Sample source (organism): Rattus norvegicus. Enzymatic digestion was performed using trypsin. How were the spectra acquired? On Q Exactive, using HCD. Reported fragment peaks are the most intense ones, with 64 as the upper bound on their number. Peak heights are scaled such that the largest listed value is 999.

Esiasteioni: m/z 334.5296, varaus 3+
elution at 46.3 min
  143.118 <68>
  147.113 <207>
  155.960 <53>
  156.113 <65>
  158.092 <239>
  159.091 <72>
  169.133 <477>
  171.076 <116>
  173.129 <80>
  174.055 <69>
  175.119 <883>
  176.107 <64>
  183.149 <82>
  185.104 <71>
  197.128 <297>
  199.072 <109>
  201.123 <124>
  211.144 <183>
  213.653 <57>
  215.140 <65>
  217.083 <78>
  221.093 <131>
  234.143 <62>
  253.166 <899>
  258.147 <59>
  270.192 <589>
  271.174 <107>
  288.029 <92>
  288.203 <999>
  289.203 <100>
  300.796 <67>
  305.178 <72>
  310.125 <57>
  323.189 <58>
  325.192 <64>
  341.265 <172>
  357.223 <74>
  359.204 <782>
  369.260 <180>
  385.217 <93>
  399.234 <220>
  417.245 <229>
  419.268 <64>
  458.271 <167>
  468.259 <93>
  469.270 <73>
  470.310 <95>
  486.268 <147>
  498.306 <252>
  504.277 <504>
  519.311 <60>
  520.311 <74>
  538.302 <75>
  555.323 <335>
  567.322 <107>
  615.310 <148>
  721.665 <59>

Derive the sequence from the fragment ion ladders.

The precursor sits at m/z 334.5296 with charge 3+, so the neutral mass is 1000.567 Da.

Here is the y series, read from the C-terminus and starting from water plus a proton (19.018):
y1 175.119: +156.101 = R
y2 288.203: +113.084 = L/I
y3 417.245: +129.042 = E
y4 504.277: +87.032 = S
MH+ minus the last y ion: 497.30 = a gap (residues unknown)

Reading the b ions from the N-terminus, with a proton (1.007) as the start:
b2 270.192: +269.185 = a mass that would fit L/I + R
b3 369.260: +99.068 = V
b4 498.306: +129.046 = E

Result: [269.185]VESELR, incomplete where a mass is shown. L = Leu or Ile.

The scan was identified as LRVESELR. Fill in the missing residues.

The gap of 269.185 is LR, calculated 269.185.
Calculated mass 1000.567 Da; observed 1000.567 Da.

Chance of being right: 0.99
Marked peaks: 158.092 is y1-NH3, 175.119 is y1, 199.072 is internal ES-H2O, 217.083 is internal ES, 253.166 is b2-NH3, 270.192 is b2, 271.174 is y2-NH3, 288.203 is y2, 341.265 is a3, 369.260 is b3, 385.217 is internal RVE, 399.234 is y3-H2O, 417.245 is y3, 470.310 is a4, 486.268 is y4-H2O, 498.306 is b4, 504.277 is y4, 567.322 is b5-H2O, 615.310 is y5-H2O